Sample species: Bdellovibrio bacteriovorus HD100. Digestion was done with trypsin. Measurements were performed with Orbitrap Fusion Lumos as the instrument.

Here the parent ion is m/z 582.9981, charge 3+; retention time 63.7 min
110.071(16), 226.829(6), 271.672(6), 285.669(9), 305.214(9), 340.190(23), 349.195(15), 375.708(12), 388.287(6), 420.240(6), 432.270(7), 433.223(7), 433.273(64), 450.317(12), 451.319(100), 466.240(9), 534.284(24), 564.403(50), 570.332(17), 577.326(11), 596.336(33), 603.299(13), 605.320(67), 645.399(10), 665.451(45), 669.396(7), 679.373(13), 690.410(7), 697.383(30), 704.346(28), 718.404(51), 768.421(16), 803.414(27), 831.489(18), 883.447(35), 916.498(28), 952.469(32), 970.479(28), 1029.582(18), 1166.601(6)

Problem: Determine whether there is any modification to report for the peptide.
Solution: Yes, the peptide carries a TMTpro tag on the N-terminus.

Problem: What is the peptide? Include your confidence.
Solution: (+304.21)-DNAIILVTHYQR
Reliability: 99%
Runners-up: none

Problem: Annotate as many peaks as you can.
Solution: b3+ = 605.32, b4+ = 718.40, y7+ = 916.50, y5+ = 704.35, y6+ = 803.41, b2+ = 534.28, b5+ = 831.49, y8+ = 1029.58, immonium H = 110.07, y4+ = 603.30, parent-NH3+++ = 577.33, tag ion = 305.21, y3+ = 466.24, a4+ = 690.41, b1+ = 420.24
Another precursor seems to contribute: (+304.21)-QYTADSLTLK(+304.21), 3+, precursor 583.34. Ions: y1+ = 451.32, y2+ = 564.40, b2+ = 596.34, y3+ = 665.45, b3+ = 697.38, b4+ = 768.42, b5+ = 883.45, b6+ = 970.48